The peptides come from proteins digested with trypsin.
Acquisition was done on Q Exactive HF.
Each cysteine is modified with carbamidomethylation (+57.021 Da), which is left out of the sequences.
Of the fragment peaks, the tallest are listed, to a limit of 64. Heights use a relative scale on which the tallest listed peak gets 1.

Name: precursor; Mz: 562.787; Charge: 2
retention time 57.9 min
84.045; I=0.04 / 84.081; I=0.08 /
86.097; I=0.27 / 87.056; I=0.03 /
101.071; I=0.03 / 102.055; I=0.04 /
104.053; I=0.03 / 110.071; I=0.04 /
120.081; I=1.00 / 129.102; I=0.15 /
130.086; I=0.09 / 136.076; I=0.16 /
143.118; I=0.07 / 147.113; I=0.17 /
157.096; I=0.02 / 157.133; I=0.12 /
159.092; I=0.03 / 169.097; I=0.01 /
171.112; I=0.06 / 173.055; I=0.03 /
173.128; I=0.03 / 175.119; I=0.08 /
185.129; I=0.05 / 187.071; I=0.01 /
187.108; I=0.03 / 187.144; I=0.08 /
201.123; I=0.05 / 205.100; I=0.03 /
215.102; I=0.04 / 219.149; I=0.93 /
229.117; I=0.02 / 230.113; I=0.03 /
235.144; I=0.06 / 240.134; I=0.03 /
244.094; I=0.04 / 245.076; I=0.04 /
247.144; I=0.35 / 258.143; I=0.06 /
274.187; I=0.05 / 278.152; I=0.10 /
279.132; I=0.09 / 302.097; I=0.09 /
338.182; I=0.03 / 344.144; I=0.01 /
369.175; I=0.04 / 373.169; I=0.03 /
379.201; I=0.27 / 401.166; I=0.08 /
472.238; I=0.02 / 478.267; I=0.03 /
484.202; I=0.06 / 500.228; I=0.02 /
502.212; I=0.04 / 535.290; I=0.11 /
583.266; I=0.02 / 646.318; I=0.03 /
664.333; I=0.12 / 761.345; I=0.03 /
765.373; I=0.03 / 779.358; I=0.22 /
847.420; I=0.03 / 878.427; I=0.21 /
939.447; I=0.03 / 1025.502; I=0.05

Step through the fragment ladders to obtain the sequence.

With a charge of 2+, the precursor at m/z 562.787 amounts to 1123.559 Da as a neutral molecule.

From the C-terminus, the y series, with water plus one proton (19.018) as its origin:
y1 147.113: +128.095 = K
y2 278.152: +131.039 = M
y3 379.201: +101.049 = T
y4 478.267: +99.066 = V
y5 535.290: +57.023 = G
y6 664.333: +129.043 = E
y7 779.358: +115.025 = D
y8 878.427: +99.069 = V
y9 1025.502: +147.075 = F
Whole peptide (MH+) minus the last y ion: 99.06 = V

Start at 1.007 (a proton) and follow the b series from the N-terminus:
b2 247.144: +246.137 = possibly F + V
b 847.420: +600.276 = a gap, not read here
Between the last b ion and the whole peptide (MH+ - H2O): 259.14 = possibly K + M

The match is the peptide VFVDEGVTMK. Its calculated mass is 1123.558 Da.

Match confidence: very strong, 99%
Annotated peaks: 84.05 is E-H2O immonium | 84.08 is K-NH3 immonium | 102.06 is E immonium | 104.05 is M immonium | 120.08 is F immonium | 129.10 is y1-H2O | 130.09 is y1-NH3 | 147.11 is y1 | 157.10 is int(GV) | 173.13 is int(VT-CO) | 187.07 is int(EG) | 187.11 is int(VD-CO) | 201.12 is int(VT) | 215.10 is int(VD) | 219.15 is a2 | 240.13 is int(GVT-H2O) | 245.08 is int(DE) | 247.14 is b2 | 258.14 is int(GVT) | 278.15 is y2 | 302.10 is int(DEG) | 344.14 is int(VDE) | 379.20 is y3 | 401.17 is int(VDEG) | 478.27 is y4 | 535.29 is y5 | 646.32 is y6-H2O | 664.33 is y6 | 761.35 is y7-H2O | 779.36 is y7 | 847.42 is b8 | 878.43 is y8 | 1025.50 is y9